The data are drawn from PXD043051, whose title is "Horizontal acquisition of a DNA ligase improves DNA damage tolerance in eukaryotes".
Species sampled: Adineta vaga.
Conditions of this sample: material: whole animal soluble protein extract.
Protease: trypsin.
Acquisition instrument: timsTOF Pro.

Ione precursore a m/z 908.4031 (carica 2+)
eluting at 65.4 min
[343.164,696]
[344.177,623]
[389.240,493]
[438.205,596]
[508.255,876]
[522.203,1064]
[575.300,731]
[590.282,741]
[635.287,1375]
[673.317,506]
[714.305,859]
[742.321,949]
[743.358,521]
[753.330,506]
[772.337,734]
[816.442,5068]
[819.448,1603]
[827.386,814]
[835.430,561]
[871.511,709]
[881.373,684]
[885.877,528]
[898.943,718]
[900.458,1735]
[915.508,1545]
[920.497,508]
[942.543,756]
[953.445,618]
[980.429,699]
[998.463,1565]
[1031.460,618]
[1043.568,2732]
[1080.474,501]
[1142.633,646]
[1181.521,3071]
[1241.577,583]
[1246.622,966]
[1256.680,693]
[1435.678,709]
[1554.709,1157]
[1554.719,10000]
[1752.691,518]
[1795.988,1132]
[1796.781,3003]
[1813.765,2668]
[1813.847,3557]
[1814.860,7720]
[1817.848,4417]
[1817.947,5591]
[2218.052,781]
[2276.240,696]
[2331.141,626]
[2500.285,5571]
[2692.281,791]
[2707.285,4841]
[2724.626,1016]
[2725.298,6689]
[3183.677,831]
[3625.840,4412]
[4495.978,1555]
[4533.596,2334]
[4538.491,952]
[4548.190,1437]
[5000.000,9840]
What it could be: {"C[+57.0215]TPYITDC[+57.0215]VMGEIEK": "90%"}
Elemental formula: C76H122N18O27S3
Monoisotopic mass: 1814.7889 Da
Error: +1.5 ppm
Share of listed intensity explained: 14%
Cleavages seen: 6 of 14
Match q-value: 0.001
Measured neutral mass: 1814.792 Da
Peak annotations:
y3	389.240
b4	522.203
y5	575.300
b5	635.287
y9	1080.474
y10	1181.521
y13	1554.719